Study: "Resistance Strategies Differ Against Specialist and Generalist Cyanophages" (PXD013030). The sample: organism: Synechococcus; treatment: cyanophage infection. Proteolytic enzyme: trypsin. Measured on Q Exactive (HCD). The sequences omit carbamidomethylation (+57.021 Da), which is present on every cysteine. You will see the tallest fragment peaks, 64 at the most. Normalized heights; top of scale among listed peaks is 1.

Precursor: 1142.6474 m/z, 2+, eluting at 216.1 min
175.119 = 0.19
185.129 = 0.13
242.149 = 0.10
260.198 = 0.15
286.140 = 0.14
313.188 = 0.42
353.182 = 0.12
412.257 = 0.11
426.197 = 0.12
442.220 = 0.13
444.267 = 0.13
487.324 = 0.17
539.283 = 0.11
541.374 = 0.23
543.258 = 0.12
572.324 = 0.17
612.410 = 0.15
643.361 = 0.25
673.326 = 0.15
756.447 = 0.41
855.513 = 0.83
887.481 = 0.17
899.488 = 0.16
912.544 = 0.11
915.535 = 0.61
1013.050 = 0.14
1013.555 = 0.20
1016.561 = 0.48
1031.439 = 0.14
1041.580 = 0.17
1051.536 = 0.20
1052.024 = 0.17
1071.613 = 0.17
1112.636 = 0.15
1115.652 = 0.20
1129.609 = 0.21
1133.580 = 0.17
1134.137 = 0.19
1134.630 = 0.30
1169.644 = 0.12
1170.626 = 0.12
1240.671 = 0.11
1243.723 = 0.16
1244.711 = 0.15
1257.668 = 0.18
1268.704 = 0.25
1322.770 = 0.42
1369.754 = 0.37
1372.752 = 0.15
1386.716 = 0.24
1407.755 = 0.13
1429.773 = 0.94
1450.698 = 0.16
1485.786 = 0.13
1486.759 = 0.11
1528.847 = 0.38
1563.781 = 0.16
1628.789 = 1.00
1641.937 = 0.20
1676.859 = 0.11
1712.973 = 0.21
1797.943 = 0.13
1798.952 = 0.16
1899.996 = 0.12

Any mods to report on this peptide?
No, none to report.

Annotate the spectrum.
ion	m/z
y2 +LK	260.198
y4 +NL	487.324
y8	915.535
y10 +VT	1115.652
y11 +Q	1243.723
y12 +E	1372.752
y13 +G	1429.773
y14 +V	1528.847
y15 +L	1641.937
y16 +A	1712.973
b4	444.267
b5 +Q	572.324
b6 +A	643.361
b7 +L	756.447
b8 +V	855.513
b9 +G	912.544
b10 +E	1041.580
b11 +Q	1169.644
b12 +V	1268.704
b13 +T	1369.754
b17(2+)	899.488
b19(2+) +NL	1013.050
parent-NH3(2+)	1134.137
internal AL	185.129
internal LQ	242.149
internal VGE	286.140
internal ALQ	313.188
internal QALV	412.257
internal PSMLN	543.258
b19(2+) M+1	1013.555
parent-NH3(2+) M+1	1134.630

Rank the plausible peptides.
* KMALQALVGEQVTPSMLNLLK	99%

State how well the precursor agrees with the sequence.
The calculated m/z comes out at 1142.6420, for an error of +4.7 ppm.

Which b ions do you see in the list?
b4, b5, b6, b7, b8, b9, b10, b11, b12, b13, b17 and b19.

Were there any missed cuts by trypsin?
The missed-cleavage count is 1, with no cut after K1.

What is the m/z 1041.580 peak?
What appears at m/z 1041.580 is b10, namely the first 10 residues (KMALQALVGE), charge 1+.